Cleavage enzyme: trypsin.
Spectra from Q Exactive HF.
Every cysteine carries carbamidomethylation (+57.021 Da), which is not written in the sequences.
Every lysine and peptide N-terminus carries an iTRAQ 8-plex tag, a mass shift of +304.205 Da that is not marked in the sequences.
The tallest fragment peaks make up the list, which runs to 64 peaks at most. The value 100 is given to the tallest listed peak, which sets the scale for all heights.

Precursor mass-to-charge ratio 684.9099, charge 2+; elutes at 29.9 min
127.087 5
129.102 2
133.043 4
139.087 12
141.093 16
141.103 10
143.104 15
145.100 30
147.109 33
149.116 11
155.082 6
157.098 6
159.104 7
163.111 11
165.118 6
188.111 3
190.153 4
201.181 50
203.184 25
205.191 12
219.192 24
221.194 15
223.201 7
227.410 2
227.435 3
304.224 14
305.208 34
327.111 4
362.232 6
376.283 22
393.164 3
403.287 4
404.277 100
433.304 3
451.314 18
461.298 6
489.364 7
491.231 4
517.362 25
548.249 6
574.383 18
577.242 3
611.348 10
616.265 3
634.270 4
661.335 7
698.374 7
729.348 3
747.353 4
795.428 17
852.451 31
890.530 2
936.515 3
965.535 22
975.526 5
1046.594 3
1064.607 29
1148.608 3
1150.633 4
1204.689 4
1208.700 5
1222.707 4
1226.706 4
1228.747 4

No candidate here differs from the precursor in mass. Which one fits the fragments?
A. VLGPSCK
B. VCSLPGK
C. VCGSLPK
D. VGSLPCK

A, which is VLGPSCK.

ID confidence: 99%
Identified fragments: {"451.314": "y1 +K", "611.348": "y2 +C", "698.374": "y3 +S", "795.428": "y4 +P", "852.451": "y5 +G", "965.535": "y6 +L", "404.277": "b1 +V", "517.362": "b2 +L", "574.383": "b3 +G", "433.304": "y1-H2O", "376.283": "a1", "489.364": "a2", "133.043": "immonium C(cam)", "305.208": "cleaved tag"}